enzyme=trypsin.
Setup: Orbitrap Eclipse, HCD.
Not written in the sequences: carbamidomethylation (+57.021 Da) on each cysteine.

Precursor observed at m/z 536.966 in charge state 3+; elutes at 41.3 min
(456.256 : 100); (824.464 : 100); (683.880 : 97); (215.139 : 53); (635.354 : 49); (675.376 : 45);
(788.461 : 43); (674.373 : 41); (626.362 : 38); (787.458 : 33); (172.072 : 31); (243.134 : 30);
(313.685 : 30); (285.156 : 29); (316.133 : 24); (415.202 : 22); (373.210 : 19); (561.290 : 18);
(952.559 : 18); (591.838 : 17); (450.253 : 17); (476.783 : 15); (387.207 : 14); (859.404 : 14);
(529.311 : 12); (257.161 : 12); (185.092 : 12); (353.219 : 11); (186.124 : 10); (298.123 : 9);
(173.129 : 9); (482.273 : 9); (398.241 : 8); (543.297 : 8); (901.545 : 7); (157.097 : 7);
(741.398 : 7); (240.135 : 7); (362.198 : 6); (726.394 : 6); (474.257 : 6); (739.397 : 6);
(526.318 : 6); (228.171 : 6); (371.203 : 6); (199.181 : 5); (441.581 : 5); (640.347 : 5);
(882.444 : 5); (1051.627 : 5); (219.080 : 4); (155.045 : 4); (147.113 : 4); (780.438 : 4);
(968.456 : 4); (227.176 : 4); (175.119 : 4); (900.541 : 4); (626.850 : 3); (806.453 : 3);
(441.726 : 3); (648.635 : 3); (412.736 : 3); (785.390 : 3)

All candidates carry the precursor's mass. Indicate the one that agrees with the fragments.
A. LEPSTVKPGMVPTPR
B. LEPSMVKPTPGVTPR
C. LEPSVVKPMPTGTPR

LEPSMVKPTPGVTPR, labeled B.

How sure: near certain, 99%
Interpreted peaks: 157.097 (GV internal) | 175.119 (y1) | 185.092 (PS internal) | 215.139 (a2) | 219.080 (SM internal) | 228.171 (VK internal) | 243.134 (b2) | 298.123 (PSM-H2O internal) | 313.685 (y6 2+) | 316.133 (PSM internal) | 412.736 (y8 2+) | 415.202 (PSMV internal) | 456.256 (y13 3+) | 476.783 (y9 2+) | 526.318 (y10 2+) | 529.311 (y5) | 543.297 (PSMVK internal) | 591.838 (y11 2+) | 626.362 (y6) | 635.354 (y12 2+) | 640.347 (PSMVKP internal) | 683.880 (y13 2+) | 739.397 (y14-H2O 2+) | 806.453 (y8-H2O) | 824.464 (y8) | 952.559 (y9) | 1051.627 (y10)
Probably co-isolated: GNIIISTPEK/2 at m/z 536.31, with 147.113 (y1) | 172.072 (b2) | 285.156 (b3) | 373.210 (y3) | 398.241 (b4) | 474.257 (y4) | 561.290 (y5) | 674.373 (y6) | 787.458 (y7) | 900.541 (y8)